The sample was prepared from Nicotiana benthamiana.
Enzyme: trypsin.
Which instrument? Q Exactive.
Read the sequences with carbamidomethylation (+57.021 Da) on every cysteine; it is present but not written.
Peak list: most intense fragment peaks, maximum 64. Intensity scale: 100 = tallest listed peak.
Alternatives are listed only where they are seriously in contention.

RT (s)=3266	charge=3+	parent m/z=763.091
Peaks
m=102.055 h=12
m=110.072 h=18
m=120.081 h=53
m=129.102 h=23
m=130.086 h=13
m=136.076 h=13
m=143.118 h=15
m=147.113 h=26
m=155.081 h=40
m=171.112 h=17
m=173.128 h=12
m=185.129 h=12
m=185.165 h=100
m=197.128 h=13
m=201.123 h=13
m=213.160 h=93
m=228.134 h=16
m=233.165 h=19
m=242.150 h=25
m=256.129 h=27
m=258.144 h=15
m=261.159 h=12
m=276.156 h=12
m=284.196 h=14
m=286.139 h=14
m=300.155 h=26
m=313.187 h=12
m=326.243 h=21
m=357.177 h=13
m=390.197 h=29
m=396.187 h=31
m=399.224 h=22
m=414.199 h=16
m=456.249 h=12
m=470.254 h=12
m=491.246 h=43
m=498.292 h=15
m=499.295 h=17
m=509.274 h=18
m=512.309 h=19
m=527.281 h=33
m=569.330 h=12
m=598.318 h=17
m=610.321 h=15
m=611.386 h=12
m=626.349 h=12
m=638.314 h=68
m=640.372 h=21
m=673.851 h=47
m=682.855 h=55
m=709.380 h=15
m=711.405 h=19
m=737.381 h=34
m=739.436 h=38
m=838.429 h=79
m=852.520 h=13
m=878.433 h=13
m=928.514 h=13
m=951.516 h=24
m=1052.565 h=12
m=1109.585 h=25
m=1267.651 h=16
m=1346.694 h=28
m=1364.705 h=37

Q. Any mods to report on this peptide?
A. Negative.

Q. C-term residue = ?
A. Lysine, written K.

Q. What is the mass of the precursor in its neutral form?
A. Neutral mass = 3 × (m/z − 1.00728) = 2286.251 Da.

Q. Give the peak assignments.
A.
147.113,y1
276.156,y2
390.197,y3
491.246,y4
638.314,y5
737.381,y6
838.429,y7
951.516,y8
1052.565,y9
1109.585,y10
1267.651,y12
1364.705,y13
682.855,y13^2+
213.160,b2
326.243,b3
512.309,b5
739.436,b8
852.520,b9
129.102,y1-H2O
130.086,y1-NH3
258.144,y2-H2O
1346.694,y13-H2O
673.851,y13-H2O^2+
185.165,a2
143.118,internal VA-CO
155.081,internal PG
171.112,internal VA
173.128,internal TV-CO
185.129,internal IA
201.123,internal TV
228.134,internal VAG
242.150,internal AGL
256.129,internal PGT
284.196,internal VIA
286.139,internal ADV
300.155,internal IAD
313.187,internal AGLA
357.177,internal ADVA
399.224,internal VIAD
414.199,internal PGTGT
527.281,internal PGTGTL
102.055,E immonium
120.081,F immonium

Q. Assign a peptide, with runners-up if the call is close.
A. LVIADVAGLAPGTGTLTVFTNEK - confident